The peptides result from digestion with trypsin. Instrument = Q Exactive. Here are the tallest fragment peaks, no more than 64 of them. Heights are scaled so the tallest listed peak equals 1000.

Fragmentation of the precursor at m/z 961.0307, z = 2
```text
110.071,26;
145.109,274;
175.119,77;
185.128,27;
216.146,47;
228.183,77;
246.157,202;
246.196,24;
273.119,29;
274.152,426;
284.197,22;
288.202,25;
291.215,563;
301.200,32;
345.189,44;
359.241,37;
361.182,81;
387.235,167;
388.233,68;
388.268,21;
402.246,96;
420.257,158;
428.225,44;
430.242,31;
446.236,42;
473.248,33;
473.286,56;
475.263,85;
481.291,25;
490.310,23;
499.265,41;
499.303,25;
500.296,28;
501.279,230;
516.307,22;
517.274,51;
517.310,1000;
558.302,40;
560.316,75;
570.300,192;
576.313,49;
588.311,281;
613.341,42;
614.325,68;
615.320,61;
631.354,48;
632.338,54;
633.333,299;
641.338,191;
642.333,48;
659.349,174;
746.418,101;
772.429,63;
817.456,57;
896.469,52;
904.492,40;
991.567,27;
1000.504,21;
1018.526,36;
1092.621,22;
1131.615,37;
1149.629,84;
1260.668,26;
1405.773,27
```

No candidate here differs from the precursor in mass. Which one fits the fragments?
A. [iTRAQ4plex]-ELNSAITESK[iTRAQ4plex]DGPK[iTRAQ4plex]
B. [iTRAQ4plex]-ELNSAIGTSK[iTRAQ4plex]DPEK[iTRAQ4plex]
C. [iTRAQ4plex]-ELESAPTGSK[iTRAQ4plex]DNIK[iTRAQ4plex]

The answer is B. How many b and y ions match? 10 for A, 13 for B and 4 for C.

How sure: near certain
Marked peaks:
intact tag 145.109
internal AI 185.128
a1+ 246.157
internal NSA 273.119
b1+ 274.152
y1+ 291.215
a2+ 359.241
b2+ 387.235
internal K[iTRAQ4plex]D 388.233
y2-H2O+ 402.246
y2+ 420.257
a3+ 473.286
internal SK[iTRAQ4plex]D 475.263
y3-H2O+ 499.303
b3+ 501.279
y3+ 517.310
a4+ 560.316
b4-H2O+ 570.300
internal TSK[iTRAQ4plex]D 576.313
b4+ 588.311
y4-H2O+ 614.325
a5+ 631.354
y4+ 632.338
b5-H2O+ 641.338
b5+ 659.349
b6+ 772.429
y6+ 991.567
b9-NH3+ 1000.504
y7+ 1092.621
y8-H2O+ 1131.615
y8+ 1149.629